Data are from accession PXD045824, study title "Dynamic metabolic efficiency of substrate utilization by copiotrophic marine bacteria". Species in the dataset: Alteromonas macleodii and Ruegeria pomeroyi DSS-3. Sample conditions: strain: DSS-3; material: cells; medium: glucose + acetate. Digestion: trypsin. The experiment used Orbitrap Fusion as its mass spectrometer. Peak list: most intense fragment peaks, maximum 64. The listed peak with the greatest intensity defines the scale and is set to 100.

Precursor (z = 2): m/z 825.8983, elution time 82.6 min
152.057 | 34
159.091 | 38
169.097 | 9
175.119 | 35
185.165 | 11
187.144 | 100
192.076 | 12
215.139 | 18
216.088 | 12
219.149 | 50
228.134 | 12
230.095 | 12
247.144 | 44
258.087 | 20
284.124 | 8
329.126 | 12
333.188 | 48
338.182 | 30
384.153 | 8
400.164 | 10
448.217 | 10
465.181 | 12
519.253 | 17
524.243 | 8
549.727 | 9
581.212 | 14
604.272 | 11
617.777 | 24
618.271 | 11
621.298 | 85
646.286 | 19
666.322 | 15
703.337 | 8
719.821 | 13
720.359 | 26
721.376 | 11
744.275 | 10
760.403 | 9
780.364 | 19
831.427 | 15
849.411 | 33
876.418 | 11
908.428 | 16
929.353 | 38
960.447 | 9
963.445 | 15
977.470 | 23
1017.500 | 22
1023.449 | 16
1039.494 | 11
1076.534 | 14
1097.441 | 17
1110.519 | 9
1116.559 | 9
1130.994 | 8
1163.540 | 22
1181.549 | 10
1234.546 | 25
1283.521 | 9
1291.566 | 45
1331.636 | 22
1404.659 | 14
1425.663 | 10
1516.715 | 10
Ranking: {"FVIGPNDQNFADGTR": 0.99}
Molecular formula: C72H107N21O24 | Mass error: +1.4 ppm | Explained intensity: 32% | Bond coverage: 11 of 14 | Protein: Branched-chain amino acid ABC transporter, permease protein (SPO1936, Q5LS34) | Residues: 130-144 | Taxon: Ruegeria pomeroyi | Precursor neutral mass: 1649.782 Da | Order not shown by the fragments: F1-V2, P5-N6, G13-T14
Matched peaks:
152.057 | 34 (unknown)
159.091 | 38 (unknown)
169.097 | 9 (unknown)
175.119 | 35 (y1)
185.165 | 11 (unknown)
187.144 | 100 (unknown)
192.076 | 12 (unknown)
215.139 | 18 (unknown)
216.088 | 12 (unknown)
219.149 | 50 (a2)
228.134 | 12 (unknown)
230.095 | 12 (unknown)
247.144 | 44 (b2)
258.087 | 20 (unknown)
284.124 | 8 (unknown)
329.126 | 12 (unknown)
333.188 | 48 (y3)
338.182 | 30 (unknown)
384.153 | 8 (int(GPND))
400.164 | 10 (unknown)
448.217 | 10 (y4)
465.181 | 12 (unknown)
519.253 | 17 (y5)
524.243 | 8 (unknown)
549.727 | 9 (unknown)
581.212 | 14 (unknown)
604.272 | 11 (unknown)
617.777 | 24 (y11²⁺)
618.271 | 11 (unknown)
621.298 | 85 (unknown)
646.286 | 19 (y12²⁺)
666.322 | 15 (y6)
703.337 | 8 (unknown)
719.821 | 13 (unknown)
720.359 | 26 (unknown)
721.376 | 11 (unknown)
744.275 | 10 (unknown)
760.403 | 9 (unknown)
780.364 | 19 (y7)
831.427 | 15 (unknown)
849.411 | 33 (unknown)
876.418 | 11 (unknown)
908.428 | 16 (y8)
929.353 | 38 (unknown)
960.447 | 9 (unknown)
963.445 | 15 (unknown)
977.470 | 23 (unknown)
1017.500 | 22 (unknown)
1023.449 | 16 (y9)
1039.494 | 11 (unknown)
1076.534 | 14 (unknown)
1097.441 | 17 (unknown)
1110.519 | 9 (unknown)
1116.559 | 9 (unknown)
1130.994 | 8 (unknown)
1163.540 | 22 (unknown)
1181.549 | 10 (unknown)
1234.546 | 25 (y11)
1283.521 | 9 (unknown)
1291.566 | 45 (y12)
1331.636 | 22 (unknown)
1404.659 | 14 (y13)
1425.663 | 10 (unknown)
1516.715 | 10 (unknown)
Likely also present: TIPC(+57.02)GEHYGQPAWQEVPGEYR, 3+, precursor 825.38. Ions: b2 215.14, y2 338.18, y4 524.24, y5 621.30, y7 849.41, y8 977.47, y11 1331.64, y13 1516.72